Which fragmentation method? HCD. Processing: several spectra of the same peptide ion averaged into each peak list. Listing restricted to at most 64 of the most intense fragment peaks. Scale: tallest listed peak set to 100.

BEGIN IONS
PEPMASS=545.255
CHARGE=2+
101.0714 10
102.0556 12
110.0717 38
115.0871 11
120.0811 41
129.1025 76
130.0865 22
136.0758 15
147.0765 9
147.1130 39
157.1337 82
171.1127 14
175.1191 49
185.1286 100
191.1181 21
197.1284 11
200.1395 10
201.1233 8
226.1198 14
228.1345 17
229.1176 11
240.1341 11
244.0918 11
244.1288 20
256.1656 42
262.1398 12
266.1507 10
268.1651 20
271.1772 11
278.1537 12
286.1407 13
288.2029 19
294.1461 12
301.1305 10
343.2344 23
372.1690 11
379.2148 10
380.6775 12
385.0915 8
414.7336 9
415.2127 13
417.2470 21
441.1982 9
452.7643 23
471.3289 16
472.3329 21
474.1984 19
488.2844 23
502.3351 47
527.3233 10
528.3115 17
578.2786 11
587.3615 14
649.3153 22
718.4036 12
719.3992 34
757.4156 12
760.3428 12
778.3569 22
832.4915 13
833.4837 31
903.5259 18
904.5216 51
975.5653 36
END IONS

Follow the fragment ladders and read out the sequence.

Converting the precursor at m/z 545.255 (2+) to neutral mass gives 1088.495 Da.

y ladder from the C-terminus, baseline water + proton = 19.018:
y1 147.1130: +128.0952 = K
y2 278.1537: +131.0407 = M
y3 415.2127: +137.0590 = H
y4 578.2786: +163.0659 = Y
y5 649.3153: +71.0367 = A
y6 778.3569: +129.0416 = E
Last y -> MH+ (whole peptide): 311.15 = a stretch that the mass alone does not identify

Sequence with mass gaps: <311.15>EAYHMK.

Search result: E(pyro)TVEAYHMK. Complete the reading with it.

The gap of 311.15 is E(pyro)TV, calculated 311.148.
Its calculated mass is 1088.496 Da, and the precursor gives 1088.495.

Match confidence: confident
Marked peaks: immonium E 102.0556, immonium H 110.0717, y1-H2O 129.1025, y1-NH3 130.0865, immonium Y 136.0758, y1 147.1130, y2 278.1537, b3-H2O 294.1461, y6-H2O^2 380.6775, y3 415.2127, b4 441.1982, y4 578.2786, y5 649.3153, y6-H2O 760.3428, y6 778.3569